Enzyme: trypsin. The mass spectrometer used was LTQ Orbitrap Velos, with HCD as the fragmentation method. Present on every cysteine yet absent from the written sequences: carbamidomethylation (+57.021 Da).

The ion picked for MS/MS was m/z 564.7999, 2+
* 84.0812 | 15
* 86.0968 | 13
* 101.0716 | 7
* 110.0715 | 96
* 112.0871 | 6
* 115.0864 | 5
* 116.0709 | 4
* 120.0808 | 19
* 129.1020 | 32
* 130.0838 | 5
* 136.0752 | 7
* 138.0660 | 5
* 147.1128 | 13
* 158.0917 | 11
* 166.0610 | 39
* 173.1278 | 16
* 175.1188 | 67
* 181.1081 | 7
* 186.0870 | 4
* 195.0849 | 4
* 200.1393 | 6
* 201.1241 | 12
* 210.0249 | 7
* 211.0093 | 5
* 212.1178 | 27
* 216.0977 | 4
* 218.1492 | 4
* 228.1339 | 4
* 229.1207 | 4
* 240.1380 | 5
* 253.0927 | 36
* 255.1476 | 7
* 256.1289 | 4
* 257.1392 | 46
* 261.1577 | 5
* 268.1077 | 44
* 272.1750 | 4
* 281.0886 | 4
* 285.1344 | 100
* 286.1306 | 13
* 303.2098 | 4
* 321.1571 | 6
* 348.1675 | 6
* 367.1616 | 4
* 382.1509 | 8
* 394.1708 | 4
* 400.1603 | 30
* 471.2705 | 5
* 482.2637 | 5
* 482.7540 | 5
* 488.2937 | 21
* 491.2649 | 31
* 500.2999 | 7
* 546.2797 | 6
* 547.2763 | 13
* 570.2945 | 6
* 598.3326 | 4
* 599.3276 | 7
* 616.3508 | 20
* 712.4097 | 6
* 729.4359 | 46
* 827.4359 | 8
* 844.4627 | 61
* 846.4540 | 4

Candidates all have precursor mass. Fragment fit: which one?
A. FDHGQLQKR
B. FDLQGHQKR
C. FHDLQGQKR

FHDLQGQKR, choice C.

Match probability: 99%
Annotation: 84.0812 [K-NH3 immonium], 86.0968 [L/I immonium], 101.0716 [Q immonium], 110.0715 [H immonium], 112.0871 [R-NH3 immonium], 120.0808 [F immonium], 158.0917 [y1-NH3], 175.1188 [y1], 186.0870 [QG internal], 253.0927 [HD internal], 257.1392 [a2], 285.1344 [b2], 303.2098 [y2], 321.1571 [b5 2+], 382.1509 [b3-H2O], 400.1603 [b3], 471.2705 [y4-NH3], 482.2637 [y8-H2O 2+], 482.7540 [y8-NH3 2+], 488.2937 [y4], 491.2649 [y8 2+], 599.3276 [y5-NH3], 616.3508 [y5], 712.4097 [y6-NH3], 729.4359 [y6], 827.4359 [y7-NH3], 844.4627 [y7]